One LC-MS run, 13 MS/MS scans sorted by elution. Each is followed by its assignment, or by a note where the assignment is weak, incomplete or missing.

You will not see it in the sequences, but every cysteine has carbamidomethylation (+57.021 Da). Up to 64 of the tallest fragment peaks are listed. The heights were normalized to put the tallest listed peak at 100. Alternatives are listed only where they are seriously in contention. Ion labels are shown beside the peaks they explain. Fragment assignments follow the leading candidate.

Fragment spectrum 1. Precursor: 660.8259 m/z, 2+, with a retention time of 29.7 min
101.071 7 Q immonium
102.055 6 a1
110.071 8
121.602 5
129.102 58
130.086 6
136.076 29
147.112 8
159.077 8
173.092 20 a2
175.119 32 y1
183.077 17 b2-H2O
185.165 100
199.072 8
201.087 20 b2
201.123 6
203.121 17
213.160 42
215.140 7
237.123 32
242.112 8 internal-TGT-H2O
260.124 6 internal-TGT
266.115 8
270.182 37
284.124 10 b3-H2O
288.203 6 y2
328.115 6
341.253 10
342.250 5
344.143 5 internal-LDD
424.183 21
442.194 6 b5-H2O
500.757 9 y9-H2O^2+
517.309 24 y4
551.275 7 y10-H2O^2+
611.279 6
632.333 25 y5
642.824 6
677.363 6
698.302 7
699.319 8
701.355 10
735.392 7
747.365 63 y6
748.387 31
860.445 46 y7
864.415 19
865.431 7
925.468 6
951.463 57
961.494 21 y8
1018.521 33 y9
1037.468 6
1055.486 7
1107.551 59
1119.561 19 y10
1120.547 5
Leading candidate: EATGTLDDTQLR selected as M+1
Match probability: 99%
Modified residues: none
Formula: C53H90N16O23
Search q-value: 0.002
Protein: Transcriptional accessory protein (FRAAL0492, Q0RTD4)
Precursor neutral mass: 1319.637 Da (M+1 peak)
Stretches of unproven order: E1-A2, T9-Q10

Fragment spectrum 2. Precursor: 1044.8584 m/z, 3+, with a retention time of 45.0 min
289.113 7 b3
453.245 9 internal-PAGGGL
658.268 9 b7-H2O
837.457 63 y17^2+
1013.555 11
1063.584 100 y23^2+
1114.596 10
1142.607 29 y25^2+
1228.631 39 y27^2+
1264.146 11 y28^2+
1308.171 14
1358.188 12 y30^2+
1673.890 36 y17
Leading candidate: SNSQTSAGDGTPAGGGLPAGGGAHLGQILQQAQK selected as M+1
Match probability: 60%
Precursor neutral mass: 3131.553 Da (M+1 peak)

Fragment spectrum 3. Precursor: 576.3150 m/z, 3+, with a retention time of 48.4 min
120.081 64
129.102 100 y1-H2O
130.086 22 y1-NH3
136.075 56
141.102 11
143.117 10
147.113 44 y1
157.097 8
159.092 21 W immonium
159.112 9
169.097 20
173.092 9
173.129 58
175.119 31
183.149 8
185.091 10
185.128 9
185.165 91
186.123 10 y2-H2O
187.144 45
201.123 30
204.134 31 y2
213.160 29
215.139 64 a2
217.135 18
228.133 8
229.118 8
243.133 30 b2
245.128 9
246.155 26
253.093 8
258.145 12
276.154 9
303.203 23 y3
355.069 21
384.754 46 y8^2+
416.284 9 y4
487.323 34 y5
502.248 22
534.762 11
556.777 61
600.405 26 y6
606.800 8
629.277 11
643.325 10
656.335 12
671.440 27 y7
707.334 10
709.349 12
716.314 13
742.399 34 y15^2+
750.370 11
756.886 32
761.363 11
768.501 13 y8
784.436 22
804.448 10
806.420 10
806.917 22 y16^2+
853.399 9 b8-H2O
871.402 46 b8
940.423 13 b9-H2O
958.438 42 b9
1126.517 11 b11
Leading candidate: LEWRGGGDSPALALVGK selected as M+1
Match probability: 99%
Modified residues: none
Formula: C77H124N22O23
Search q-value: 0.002
Protein: Probable cytosol aminopeptidase (pepA, Q0RFF5)
Precursor neutral mass: 1725.923 Da (M+1 peak)
Stretches of unproven order: W3-D8

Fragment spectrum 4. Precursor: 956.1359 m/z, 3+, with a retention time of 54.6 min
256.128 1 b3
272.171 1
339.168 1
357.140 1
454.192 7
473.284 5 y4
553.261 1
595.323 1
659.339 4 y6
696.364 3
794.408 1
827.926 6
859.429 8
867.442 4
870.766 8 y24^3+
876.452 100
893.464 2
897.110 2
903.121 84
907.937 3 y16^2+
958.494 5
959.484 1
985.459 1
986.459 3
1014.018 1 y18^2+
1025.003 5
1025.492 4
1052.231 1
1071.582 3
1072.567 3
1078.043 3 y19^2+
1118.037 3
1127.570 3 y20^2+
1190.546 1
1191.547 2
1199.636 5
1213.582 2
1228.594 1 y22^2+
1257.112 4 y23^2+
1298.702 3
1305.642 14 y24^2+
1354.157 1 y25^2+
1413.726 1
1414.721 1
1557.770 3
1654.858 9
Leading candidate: SAPPGSDVQLVYTTTFARAEDADQVAR selected as M+1
Match probability: 90%
Modified residues: none
Formula: C123H193N35O44
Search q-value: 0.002
Protein: Aminopeptidase N (FRAAL1858, Q0RPM3)
Precursor neutral mass: 2865.386 Da (M+1 peak)
Stretches of unproven order: S1-A2, S6-D7, L10-V11, Y12-D21, A22-D23, Q24-R27

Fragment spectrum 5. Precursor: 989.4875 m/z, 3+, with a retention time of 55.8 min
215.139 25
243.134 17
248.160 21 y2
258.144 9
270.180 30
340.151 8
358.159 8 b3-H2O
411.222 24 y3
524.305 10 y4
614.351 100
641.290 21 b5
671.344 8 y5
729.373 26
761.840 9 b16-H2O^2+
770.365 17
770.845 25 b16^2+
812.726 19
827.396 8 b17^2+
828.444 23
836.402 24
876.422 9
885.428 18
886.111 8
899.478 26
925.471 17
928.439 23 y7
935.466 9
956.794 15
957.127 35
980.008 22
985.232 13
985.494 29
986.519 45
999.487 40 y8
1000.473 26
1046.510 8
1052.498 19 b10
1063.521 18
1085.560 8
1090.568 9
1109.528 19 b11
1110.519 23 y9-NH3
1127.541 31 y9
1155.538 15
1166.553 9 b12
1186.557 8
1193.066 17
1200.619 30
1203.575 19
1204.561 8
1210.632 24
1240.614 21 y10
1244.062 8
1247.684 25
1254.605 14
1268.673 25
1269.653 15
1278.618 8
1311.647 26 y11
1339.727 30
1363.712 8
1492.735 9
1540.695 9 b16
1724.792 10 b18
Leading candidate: IMMHQPSGGIGGTASDIAIQAEQM[+15.9949]LYTK selected as M+2
Match probability: 99%
Modified residues: oxidation on M24
Formula: C126H206N34O42S3
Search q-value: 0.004
Protein: ATP-dependent Clp protease proteolytic subunit (clpP, Q0RPH3)
Precursor neutral mass: 2965.441 Da (M+2 peak)
Stretches of unproven order: I1-Q5, P6-I10, T13-D16, E22-Q23, T27-K28

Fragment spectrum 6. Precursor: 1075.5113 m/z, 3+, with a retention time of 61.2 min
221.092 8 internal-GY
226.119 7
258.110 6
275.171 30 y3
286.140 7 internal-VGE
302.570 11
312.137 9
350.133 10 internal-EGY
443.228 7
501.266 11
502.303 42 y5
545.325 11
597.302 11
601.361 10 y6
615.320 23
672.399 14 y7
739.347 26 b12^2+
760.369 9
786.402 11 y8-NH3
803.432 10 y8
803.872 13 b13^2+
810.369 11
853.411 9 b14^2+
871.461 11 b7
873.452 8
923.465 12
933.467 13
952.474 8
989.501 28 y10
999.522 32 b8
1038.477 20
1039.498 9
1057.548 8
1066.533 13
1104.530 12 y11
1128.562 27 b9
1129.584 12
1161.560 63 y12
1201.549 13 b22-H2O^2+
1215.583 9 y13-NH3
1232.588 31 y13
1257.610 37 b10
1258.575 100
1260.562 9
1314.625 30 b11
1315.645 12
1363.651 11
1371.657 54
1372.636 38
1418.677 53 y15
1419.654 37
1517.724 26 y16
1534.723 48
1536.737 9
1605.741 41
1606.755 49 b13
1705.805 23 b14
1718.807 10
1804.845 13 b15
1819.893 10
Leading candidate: LDLREMLQEEGYEVVGEAGDGEMAVNLAGK selected as M+2
Match probability: 99%
Modified residues: none
Formula: C136H220N36O50S2
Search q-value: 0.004
Protein: Transcriptional regulatory protein PdtaR (FRAAL4619, Q0RGX5)
Precursor neutral mass: 3223.512 Da (M+2 peak)
Stretches of unproven order: L1-L7, G16-E17, G21-E22, N26-L27, A28-K30

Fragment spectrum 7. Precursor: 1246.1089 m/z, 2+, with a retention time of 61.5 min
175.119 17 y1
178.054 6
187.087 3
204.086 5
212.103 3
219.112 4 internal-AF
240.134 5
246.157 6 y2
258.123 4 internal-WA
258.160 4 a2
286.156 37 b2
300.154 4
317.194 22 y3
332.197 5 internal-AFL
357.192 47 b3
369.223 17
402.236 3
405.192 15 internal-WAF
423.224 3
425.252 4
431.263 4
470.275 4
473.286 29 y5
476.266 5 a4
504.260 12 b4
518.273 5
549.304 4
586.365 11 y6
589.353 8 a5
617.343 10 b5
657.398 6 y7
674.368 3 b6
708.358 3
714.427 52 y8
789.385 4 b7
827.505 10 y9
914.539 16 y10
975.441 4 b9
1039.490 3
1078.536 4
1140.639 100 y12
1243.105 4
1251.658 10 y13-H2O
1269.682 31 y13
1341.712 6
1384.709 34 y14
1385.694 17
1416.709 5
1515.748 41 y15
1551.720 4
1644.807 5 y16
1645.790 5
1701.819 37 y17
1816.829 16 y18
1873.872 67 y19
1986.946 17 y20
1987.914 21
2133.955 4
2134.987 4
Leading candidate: VWAFLGDGEMDEPESIGALGVAAR selected as M+1
Match probability: 99%
Modified residues: none
Formula: C110H168N28O36S
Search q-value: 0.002
Protein: Pyruvate dehydrogenase E1 component (aceE, Q0RFQ0)
Precursor neutral mass: 2490.203 Da (M+1 peak)
Stretches of unproven order: V1-W2, P13-E14, G20-V21

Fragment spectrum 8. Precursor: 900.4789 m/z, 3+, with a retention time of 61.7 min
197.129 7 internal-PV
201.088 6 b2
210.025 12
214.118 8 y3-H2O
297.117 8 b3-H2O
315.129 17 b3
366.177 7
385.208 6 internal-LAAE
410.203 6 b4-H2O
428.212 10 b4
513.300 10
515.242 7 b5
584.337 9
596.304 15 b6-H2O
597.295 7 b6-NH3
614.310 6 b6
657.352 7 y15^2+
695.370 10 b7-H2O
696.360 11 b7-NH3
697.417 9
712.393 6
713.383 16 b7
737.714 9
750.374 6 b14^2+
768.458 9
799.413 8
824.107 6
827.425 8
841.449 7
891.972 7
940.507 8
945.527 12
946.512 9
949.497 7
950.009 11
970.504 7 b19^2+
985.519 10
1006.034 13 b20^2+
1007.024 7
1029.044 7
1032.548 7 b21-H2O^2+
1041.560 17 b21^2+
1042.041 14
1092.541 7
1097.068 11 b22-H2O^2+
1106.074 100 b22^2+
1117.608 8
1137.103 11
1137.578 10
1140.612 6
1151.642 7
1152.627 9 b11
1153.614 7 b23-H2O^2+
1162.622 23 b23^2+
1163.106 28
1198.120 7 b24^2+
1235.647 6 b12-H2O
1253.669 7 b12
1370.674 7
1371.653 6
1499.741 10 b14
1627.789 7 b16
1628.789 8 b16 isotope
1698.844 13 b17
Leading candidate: EANLSVVKPVDTMDGAAKLAAELAAAAA selected as M+2
Match probability: 99%
Modified residues: none
Formula: C116H197N31O40S
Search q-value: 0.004
Protein: Succinate--CoA ligase [ADP-forming] subunit beta (sucC, Q0RRK0)
Precursor neutral mass: 2698.415 Da (M+2 peak)
Stretches of unproven order: E1-A2, K8-D11, G15-A16, K18-L19

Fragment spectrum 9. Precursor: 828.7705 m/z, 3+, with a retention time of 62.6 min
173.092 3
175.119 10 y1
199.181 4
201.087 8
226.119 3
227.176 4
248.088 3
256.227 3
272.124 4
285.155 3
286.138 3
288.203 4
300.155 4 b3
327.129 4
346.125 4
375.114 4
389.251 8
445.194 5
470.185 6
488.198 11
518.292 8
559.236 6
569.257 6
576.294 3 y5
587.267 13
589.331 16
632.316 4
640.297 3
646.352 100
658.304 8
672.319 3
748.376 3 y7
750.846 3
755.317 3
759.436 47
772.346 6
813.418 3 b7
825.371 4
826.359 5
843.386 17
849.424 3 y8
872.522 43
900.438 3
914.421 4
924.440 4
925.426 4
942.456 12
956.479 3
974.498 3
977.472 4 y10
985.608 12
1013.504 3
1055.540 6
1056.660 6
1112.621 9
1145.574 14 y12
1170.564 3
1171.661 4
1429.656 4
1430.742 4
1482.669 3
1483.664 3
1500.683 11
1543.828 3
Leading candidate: IADVWLDPLTTLPAGATTAGAWSR selected as M+1
Match probability: 75%
Precursor neutral mass: 2483.290 Da (M+1 peak)

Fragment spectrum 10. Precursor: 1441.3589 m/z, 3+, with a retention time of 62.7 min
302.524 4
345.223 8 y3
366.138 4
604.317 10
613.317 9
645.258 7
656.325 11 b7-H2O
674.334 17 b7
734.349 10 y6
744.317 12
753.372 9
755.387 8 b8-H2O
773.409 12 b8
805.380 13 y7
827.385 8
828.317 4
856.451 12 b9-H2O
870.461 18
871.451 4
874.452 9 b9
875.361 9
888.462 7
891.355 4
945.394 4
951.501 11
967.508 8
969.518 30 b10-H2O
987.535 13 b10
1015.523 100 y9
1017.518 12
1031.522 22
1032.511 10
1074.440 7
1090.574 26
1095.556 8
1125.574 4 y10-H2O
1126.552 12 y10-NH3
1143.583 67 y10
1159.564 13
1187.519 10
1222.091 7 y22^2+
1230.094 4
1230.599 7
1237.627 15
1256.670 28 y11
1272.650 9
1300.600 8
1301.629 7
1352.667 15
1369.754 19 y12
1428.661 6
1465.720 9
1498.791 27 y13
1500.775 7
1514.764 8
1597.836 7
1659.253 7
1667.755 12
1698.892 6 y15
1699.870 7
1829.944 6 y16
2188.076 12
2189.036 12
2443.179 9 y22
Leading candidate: TTDVTGVVTLPEGTEM[+15.9949]VMPGDNTEMTVELIQPIAMEEGLR selected as M+2
Match probability: 40%
Next best: TTDVTGVVTLPEGTEMVM[+15.9949]PGDNTEMTVELIQPIAMEEGLR selected as M+2, probability 40%; TTDVTGVVTLPEGTEMVMP[+15.9949]GDNTEMTVELIQPIAMEEGLR selected as M+2, probability 5%
Protein: Elongation factor Tu (tuf, Q0RRS3)
Precursor neutral mass: 4321.055 Da (M+2 peak)

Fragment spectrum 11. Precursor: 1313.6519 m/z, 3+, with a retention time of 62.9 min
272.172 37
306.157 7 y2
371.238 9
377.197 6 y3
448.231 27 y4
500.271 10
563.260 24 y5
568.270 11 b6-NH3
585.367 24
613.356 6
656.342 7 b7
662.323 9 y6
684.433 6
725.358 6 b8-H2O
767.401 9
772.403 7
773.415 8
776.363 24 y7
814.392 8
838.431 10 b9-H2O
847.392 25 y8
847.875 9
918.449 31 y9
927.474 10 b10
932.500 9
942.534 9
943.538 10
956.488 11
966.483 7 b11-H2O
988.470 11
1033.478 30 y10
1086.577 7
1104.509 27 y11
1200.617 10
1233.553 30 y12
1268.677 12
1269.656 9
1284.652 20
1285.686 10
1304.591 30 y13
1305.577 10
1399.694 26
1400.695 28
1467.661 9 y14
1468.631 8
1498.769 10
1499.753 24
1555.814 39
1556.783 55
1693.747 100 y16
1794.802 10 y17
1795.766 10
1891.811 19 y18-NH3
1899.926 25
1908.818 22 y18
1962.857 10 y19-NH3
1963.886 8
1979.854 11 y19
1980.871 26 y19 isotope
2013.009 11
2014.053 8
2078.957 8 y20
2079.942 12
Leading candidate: SALQNAASIAGLFLTTEAVVANTPEYAEADAANVDAAMR selected as M+2
Match probability: 95%
Modified residues: none
Formula: C169H270N46O60S
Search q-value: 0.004
Protein: Chaperonin GroEL 3 (groEL3, Q0RBS5)
Precursor neutral mass: 3937.934 Da (M+2 peak)
Stretches of unproven order: S1-A7, S8-A10, G11-V19, P24-E25, M38-R39

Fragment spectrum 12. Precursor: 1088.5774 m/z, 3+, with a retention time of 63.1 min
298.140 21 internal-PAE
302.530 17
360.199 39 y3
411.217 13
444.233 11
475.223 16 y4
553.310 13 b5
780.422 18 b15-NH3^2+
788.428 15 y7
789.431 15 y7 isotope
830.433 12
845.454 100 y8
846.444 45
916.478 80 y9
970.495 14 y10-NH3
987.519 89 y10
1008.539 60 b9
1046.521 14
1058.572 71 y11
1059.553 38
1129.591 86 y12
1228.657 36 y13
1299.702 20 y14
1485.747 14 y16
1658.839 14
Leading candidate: GRPELVNELPAELSAVTGEAVAAAAGSLLDQGR selected as M+2
Match probability: 90%
Modified residues: none
Formula: C139H233N41O49
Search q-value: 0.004
Protein: Zinc protease (FRAAL6042, Q0RD08)
Precursor neutral mass: 3262.710 Da (M+2 peak)
Stretches of unproven order: G1-L5, V6-L9, P10-T17, G18-E19, S27-L29, Q31-R33

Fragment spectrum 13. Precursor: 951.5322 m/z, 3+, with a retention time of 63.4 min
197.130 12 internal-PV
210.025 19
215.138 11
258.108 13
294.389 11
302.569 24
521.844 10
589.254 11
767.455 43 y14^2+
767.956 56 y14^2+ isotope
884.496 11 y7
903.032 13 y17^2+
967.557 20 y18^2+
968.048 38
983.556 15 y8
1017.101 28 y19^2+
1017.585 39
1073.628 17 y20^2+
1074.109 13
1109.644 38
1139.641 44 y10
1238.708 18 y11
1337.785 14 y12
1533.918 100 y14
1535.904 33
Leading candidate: LADNGYALVEASLPVVVGVVEKINQPR selected as M+2
Match probability: 80%
Next best: LADN[+0.9840]GYALVEASLPVVVGVVEKINQPR selected as M+1, probability 10%
Protein: Electron transfer flavoprotein subunit beta (fixA, Q0RDG6)
Precursor neutral mass: 2851.575 Da (M+2 peak)

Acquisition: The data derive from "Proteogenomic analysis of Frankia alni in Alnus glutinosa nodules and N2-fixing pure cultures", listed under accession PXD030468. Sample source (organism): Frankia alni. Proteogenomic comparison of the nitrogen-fixing actinobacterium Frankia alni in symbiosis (Alnus glutinosa root nodules, 21 days after inoculation) with nitrogen-replete pure cultures grown on propionate and ammonium. Proteins were quantified by spectral counting to find those more or less abundant in nodules. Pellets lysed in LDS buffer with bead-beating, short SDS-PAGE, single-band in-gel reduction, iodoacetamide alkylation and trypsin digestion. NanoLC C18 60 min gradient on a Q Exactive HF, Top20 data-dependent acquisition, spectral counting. The sample: strain: ACN14a. The proteins had been digested by trypsin. The peptides were measured on Q Exactive HF.